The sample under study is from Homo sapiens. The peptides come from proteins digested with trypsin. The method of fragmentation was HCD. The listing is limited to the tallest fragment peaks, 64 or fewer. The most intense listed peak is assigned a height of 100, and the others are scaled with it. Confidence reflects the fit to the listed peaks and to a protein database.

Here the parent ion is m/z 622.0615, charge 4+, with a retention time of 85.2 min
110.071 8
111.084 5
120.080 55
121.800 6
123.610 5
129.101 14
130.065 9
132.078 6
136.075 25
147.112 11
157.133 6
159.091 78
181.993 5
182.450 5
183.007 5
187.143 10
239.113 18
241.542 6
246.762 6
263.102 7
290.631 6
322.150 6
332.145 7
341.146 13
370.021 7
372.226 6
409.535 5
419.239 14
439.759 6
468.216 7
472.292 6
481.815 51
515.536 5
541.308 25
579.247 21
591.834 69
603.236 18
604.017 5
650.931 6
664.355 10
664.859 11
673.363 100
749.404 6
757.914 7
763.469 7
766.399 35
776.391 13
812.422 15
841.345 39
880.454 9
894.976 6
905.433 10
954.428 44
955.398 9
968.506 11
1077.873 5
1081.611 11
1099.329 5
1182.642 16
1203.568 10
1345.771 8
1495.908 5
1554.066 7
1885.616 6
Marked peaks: 110.071 -> imm H; 120.080 -> imm F; 129.101 -> y1-H2O; 136.075 -> imm Y; 147.112 -> y1; 159.091 -> imm W; 239.113 -> b2; 263.102 -> int FN(deam); 341.146 -> int PDQ; 541.308 -> y9²⁺; 579.247 -> b5; 591.834 -> y10²⁺; 603.236 -> int PDQFN(deam); 664.355 -> y11-H2O²⁺; 664.859 -> y11-H2O²⁺ iso1; 673.363 -> y11²⁺; 766.399 -> y12²⁺; 841.345 -> b7; 880.454 -> y14²⁺; 954.428 -> b8; 1081.611 -> y9
What it could be:
* THPDQFN(deam)LWYTLDRPPIGWK - 90%
Modified residues: deamidation on N7 | Chemical formula: C118H165N29O31 | Monoisotopic mass: 2484.2226 Da | Explained intensity: 63% | Protein's organism: Homo sapiens | Measured neutral mass: 2484.217 Da